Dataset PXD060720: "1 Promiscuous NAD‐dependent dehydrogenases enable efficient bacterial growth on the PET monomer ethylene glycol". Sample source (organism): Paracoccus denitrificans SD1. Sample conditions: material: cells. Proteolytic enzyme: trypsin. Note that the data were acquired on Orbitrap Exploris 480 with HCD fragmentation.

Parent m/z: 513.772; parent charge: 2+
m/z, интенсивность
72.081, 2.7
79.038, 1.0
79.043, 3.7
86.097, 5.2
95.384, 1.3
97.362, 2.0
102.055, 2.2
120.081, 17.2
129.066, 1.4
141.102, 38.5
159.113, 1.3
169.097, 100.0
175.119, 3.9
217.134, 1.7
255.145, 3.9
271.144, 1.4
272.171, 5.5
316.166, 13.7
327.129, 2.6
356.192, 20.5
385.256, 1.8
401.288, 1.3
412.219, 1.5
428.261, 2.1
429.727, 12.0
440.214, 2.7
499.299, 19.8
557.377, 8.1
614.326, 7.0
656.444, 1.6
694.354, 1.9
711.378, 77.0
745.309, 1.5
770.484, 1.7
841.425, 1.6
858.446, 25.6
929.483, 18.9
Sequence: PAFPDNLPR (0.99)
Molecular formula: C47H71N13O13
Calculated monoisotopic mass: 1025.5294 Da
Backbone bonds with an ion: 8 of 8
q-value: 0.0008
Protein's organism: Paracoccus denitrificans
Order not fixed by the main ion series: none
Peaks accounted for: y1 (175.119), y2 (272.171), y3 (385.256), y4 (499.299), y5 (614.326), y6 (711.378), y6^2 (356.192), y7 (858.446), y7^2 (429.727), y8 (929.483), b2 (169.097), b3 (316.166), y2-NH3 (255.145), y6-NH3 (694.354), y7-NH3 (841.425), a2 (141.102), int. PDN (327.129), int. PDNL (440.214), immonium L/I (86.097), immonium F (120.081)